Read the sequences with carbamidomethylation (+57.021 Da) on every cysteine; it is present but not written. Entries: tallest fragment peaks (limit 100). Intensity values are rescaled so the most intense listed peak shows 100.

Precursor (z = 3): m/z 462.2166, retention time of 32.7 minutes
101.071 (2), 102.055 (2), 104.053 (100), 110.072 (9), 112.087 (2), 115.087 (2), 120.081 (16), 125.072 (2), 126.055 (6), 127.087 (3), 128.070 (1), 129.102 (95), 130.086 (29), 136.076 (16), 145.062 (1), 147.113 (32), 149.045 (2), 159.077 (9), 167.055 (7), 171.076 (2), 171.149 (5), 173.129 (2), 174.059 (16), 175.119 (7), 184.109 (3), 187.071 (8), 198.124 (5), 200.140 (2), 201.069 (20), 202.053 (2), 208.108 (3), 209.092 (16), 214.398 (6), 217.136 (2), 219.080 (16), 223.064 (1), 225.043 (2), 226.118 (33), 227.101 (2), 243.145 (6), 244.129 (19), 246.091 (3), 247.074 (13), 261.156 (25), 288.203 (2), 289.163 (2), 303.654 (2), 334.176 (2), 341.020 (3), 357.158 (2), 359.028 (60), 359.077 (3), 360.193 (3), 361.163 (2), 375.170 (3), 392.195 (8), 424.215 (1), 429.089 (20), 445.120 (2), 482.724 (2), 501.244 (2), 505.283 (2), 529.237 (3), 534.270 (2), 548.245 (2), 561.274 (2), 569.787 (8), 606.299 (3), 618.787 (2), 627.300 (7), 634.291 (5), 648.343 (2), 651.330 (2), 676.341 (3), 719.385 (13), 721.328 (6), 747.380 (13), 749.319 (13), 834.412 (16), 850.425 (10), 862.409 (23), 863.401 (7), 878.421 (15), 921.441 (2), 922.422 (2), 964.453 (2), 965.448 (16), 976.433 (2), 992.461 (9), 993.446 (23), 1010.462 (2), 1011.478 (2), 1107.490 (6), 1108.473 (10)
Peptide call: MDAGERGYLMNK (firm)
Chemical formula: C57H93N17O19S2; Monoisotopic mass: 1383.6275 Da; Precursor mass error: +0.3 ppm; Intensity explained: 47%; Bond coverage: 7 of 11; Source protein: aldehyde dehydrogenase (NAD(+)) (DPMN_103504, A0A9D4HA63); Location: 99-110; Organism: Dreissena polymorpha; Order not fixed by the main ion series: G4-Y8
Annotation: 102.055 -> imm. E, 104.053 -> imm. M, 112.087 -> imm. R-NH3, 129.102 -> y1-H2O, 130.086 -> y1-NH3, 136.076 -> imm. Y, 147.113 -> y1, 219.080 -> a2, 243.145 -> y2-H2O, 244.129 -> y2-NH3, 247.074 -> b2, 261.156 -> y2, 334.176 -> internal GYL, 375.170 -> y3-NH3, 392.195 -> y3, 505.283 -> y4, 534.270 -> y9^2, 561.274 -> y10-NH3^2, 569.787 -> y10^2, 618.787 -> y11-NH3^2, 627.300 -> y11^2, 965.448 -> a9, 993.446 -> b9

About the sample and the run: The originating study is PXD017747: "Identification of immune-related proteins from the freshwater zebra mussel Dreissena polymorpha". The sample originates from Dreissena polymorpha. The protease here was trypsin. The mass spectrometer was Q Exactive HF.